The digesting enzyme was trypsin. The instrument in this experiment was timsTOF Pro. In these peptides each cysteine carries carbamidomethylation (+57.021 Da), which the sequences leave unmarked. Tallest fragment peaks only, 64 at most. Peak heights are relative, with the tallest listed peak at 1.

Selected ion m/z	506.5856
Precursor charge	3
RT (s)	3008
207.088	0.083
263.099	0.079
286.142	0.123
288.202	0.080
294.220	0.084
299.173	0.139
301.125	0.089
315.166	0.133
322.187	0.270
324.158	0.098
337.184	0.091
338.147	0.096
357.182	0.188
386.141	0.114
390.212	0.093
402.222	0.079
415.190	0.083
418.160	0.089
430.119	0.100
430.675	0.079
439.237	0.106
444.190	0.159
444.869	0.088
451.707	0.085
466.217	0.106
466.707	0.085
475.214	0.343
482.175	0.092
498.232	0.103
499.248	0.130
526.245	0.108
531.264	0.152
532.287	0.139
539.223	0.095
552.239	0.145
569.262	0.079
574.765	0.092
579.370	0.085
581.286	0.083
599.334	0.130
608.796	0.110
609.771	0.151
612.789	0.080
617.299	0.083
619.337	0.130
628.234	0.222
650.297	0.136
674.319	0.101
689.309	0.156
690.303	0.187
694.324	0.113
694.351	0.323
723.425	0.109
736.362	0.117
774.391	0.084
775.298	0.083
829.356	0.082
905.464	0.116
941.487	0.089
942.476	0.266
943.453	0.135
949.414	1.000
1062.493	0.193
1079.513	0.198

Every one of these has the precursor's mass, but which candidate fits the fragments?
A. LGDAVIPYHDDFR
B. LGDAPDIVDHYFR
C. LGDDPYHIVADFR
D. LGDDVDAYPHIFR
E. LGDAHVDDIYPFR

A
In terms of matched b and y ions, the counts are 10 for A, 6 for B, 3 for C, 3 for D and 5 for E.

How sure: almost certain
Labelled peaks: {"949.41": "y7", "475.21": "y7²⁺", "322.19": "y2", "628.23": "int. PYHDD", "1062.49": "y8", "357.18": "b4", "689.31": "y5", "552.24": "y4", "286.14": "b3", "694.32": "y12-NH3²⁺", "674.32": "y11²⁺", "466.71": "y7-NH3²⁺", "581.29": "y9²⁺", "775.30": "int. PYHDDF"}